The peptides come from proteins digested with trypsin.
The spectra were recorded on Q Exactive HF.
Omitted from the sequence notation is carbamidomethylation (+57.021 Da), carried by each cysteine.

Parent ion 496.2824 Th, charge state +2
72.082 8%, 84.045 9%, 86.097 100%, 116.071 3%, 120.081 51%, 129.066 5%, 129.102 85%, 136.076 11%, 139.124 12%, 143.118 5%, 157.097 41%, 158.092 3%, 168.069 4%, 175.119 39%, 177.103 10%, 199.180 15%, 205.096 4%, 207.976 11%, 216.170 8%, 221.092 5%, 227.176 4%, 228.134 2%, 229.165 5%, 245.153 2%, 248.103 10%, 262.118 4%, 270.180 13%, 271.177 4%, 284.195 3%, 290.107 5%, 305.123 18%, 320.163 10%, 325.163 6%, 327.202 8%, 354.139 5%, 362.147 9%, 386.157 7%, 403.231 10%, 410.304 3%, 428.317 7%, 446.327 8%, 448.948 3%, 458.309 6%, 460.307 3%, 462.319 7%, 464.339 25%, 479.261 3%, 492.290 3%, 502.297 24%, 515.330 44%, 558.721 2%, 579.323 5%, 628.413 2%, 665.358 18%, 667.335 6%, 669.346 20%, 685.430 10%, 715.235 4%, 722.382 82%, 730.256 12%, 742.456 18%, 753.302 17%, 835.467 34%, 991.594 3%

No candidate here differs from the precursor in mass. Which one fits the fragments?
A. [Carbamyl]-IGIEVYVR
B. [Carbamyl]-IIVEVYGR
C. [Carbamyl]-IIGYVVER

Choice C ([Carbamyl]-IIGYVVER).

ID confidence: 0.85
Labelled peaks: 72.082 is imm V; 84.045 is imm E-H2O; 86.097 is imm L/I; 129.102 is a1; 136.076 is imm Y; 157.097 is b1; 158.092 is y1-NH3; 175.119 is y1; 221.092 is int GY; 270.180 is b2; 320.163 is int GYV; 327.202 is b3; 403.231 is y3; 502.297 is y4; 665.358 is y5; 722.382 is y6; 835.467 is y7